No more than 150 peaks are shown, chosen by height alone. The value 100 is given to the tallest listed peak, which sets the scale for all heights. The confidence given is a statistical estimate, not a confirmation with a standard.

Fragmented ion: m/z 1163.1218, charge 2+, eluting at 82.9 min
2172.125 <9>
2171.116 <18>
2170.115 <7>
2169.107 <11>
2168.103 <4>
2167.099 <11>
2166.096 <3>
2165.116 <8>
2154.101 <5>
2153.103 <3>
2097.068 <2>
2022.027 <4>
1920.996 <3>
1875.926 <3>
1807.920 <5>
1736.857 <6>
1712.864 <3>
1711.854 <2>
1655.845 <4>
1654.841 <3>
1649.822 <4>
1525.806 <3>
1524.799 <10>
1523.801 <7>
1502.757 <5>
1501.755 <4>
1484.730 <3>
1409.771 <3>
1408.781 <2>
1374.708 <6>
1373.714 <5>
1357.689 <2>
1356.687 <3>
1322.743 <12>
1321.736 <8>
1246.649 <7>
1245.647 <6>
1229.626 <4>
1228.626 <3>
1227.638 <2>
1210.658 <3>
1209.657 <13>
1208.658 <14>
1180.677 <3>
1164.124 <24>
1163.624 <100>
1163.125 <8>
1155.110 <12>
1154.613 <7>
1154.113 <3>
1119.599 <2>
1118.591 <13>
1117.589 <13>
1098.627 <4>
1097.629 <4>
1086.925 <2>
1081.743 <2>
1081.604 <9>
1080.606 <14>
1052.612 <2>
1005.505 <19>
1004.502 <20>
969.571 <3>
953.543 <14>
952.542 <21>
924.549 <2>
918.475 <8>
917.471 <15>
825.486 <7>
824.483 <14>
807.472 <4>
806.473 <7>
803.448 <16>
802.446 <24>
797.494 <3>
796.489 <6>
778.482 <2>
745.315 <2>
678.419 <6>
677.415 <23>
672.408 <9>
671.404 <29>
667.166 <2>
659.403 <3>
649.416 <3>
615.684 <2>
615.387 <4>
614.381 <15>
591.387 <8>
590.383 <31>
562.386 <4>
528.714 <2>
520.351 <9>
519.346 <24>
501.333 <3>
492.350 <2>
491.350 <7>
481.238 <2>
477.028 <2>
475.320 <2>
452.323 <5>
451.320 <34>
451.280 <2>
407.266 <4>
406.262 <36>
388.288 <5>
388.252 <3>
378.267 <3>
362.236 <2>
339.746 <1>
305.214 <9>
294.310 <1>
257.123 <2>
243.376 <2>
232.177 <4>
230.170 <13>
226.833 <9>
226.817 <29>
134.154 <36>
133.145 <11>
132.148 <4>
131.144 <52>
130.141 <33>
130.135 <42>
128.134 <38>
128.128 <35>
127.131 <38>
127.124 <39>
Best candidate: [TMTpro]-TIASFQQQLSDMGYK[TMTpro]
Match confidence: firm, 99%
Chemical formula: C91[13C]14H167N21[15N]4O31S
Mass error: -1.8 ppm
Matched intensity: 75%
Backbone bonds with an ion: 14 of 14
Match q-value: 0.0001
Observed mass: 2324.229 Da
Residues the ladder does not order: none
Interpreted peaks:
127.12	tag reporter
127.13	tag reporter
128.13	tag reporter
128.13	tag reporter
130.14	tag reporter
130.14	tag reporter
131.14	tag reporter
132.15	tag reporter
133.15	tag reporter
134.15	tag reporter
257.12	int QQ
305.21	tag ion
378.27	a1
406.26	b1
407.27	b1 M+1
451.32	y1
452.32	y1 M+1
491.35	a2
492.35	a2 M+1
501.33	b2-H2O
519.35	b2
520.35	b2 M+1
562.39	a3
590.38	b3
591.39	b3 M+1
614.38	y2
615.39	y2 M+1
649.42	a4
659.40	b4-H2O
671.40	y3
672.41	y3 M+1
677.42	b4
678.42	b4 M+1
796.49	a5
797.49	a5 M+1
802.45	y4
803.45	y4 M+1
806.47	b5-H2O
807.47	b5-H2O M+1
824.48	b5
825.49	b5 M+1
917.47	y5
918.48	y5 M+1
924.55	a6
952.54	b6
953.54	b6 M+1
1004.50	y6
1005.51	y6 M+1
1052.61	a7
1080.61	b7
1081.60	b7 M+1
1117.59	y7
1118.59	y7 M+1
1119.60	y7 M+2
1154.11	p-H2O++
1154.61	p-NH3++
1155.11	p-NH3++ M+1
1163.13	p++
1208.66	b8
1209.66	b8 M+1
1210.66	b8 M+2
1227.64	y8-H2O
1228.63	y8-NH3
1245.65	y8
1246.65	y8 M+1
1321.74	b9
1322.74	b9 M+1
1356.69	y9-NH3
1357.69	y9-NH3 M+1
1373.71	y9
1374.71	y9 M+1
1408.78	b10
1484.73	y10-NH3
1501.76	y10
1502.76	y10 M+1
1523.80	b11
1524.80	b11 M+1
1525.81	b11 M+2
1654.84	b12
1655.85	b12 M+1
1711.85	b13
1712.86	b13 M+1

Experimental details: Cleavage enzyme: trypsin. Instrument = Orbitrap Fusion Lumos.